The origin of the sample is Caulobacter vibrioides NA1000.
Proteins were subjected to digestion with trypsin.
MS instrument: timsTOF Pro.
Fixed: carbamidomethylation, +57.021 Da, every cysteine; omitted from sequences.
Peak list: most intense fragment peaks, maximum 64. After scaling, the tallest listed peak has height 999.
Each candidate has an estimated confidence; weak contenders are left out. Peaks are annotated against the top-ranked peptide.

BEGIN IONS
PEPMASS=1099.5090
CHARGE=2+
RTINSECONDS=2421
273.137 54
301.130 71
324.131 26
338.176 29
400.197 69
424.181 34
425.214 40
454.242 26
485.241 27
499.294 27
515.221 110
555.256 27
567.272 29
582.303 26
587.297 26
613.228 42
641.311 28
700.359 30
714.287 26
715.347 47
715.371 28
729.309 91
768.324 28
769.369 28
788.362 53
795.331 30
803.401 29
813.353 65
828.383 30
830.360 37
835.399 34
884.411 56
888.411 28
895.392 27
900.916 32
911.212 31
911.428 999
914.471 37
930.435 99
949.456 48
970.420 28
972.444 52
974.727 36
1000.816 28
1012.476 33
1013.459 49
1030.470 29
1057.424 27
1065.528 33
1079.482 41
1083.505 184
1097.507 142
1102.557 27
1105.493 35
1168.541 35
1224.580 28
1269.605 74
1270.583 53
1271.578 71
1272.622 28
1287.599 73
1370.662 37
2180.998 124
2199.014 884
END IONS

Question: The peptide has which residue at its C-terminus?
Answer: Arginine, symbol R.

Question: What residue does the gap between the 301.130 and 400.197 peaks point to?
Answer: It works out to 99.067, which fits valine (V) (residue mass 99.068).

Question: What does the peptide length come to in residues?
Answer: Its length is 19 residues.

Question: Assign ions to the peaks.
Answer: 273.137 = a2; 301.130 = b2; 338.176 = y2; 400.197 = b3; 425.214 = y3; 515.221 = b4; 729.309 = b6; 813.353 = b7-NH3; 830.360 = b7; 911.428 = y8; 949.456 = y17(2+); 1012.476 = b9-H2O; 1013.459 = b9-NH3; 1030.470 = b9; 1079.482 = y9-H2O; 1083.505 = b10-H2O; 1097.507 = y9; 1168.541 = y10; 1269.605 = y11; 1270.583 = b11-NH3; 1271.578 = b11-NH3 iso1; 1287.599 = b11

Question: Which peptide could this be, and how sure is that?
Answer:
1. NWVDVDTVTAWPSSNTSYR - 0.99

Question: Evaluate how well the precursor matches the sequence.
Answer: Theory gives m/z 1099.5111; the error is then -1.9 ppm.

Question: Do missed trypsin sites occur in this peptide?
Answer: The peptide contains none.

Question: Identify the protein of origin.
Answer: GT1/WbuB-like N-acetyl-L-fucosamine transferase (CCNA_03998, A0A0H3IZA3), residues 215 to 233.

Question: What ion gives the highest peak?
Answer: m/z 911.428 represents y8, namely the last 8 residues (PSSNTSYR), charge 1+.